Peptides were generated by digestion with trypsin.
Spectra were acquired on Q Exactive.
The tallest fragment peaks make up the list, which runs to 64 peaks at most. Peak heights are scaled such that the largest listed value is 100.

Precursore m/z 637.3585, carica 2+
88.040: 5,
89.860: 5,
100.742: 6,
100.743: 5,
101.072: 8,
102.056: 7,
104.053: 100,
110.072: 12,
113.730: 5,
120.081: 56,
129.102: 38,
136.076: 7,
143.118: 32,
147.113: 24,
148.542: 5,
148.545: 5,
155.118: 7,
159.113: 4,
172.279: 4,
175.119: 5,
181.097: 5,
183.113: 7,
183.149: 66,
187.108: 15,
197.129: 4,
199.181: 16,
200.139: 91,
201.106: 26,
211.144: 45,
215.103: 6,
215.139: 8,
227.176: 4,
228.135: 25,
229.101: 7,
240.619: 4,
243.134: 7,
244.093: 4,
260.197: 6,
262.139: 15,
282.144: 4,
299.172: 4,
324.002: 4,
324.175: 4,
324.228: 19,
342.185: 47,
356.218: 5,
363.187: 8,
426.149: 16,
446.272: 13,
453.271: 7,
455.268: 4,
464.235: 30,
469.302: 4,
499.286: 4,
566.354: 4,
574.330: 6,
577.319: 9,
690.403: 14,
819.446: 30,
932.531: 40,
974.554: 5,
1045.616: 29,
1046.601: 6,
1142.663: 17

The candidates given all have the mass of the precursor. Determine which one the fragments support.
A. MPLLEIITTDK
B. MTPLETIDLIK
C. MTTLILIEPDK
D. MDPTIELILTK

A = MPLLEIITTDK. b and y ions matched: 13 for A, 3 for B, 3 for C and 2 for D.

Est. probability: 0.99
Annotated peaks:
147.113 → y(1)
262.139 → y(2)
363.187 → y(3)
464.235 → y(4)
577.319 → y(5)
690.403 → y(6)
819.446 → y(7)
932.531 → y(8)
1045.616 → y(9)
1142.663 → y(10)
229.101 → b(2)
342.185 → b(3)
455.268 → b(4)
129.102 → y(1)-H2O
324.175 → b(3)-H2O
201.106 → a(2)
324.228 → internal PLL
356.218 → internal LLE
453.271 → internal PLLE
469.302 → internal LLEI
566.354 → internal PLLEI
88.040 → Imm-D
102.056 → Imm-E
104.053 → Imm-M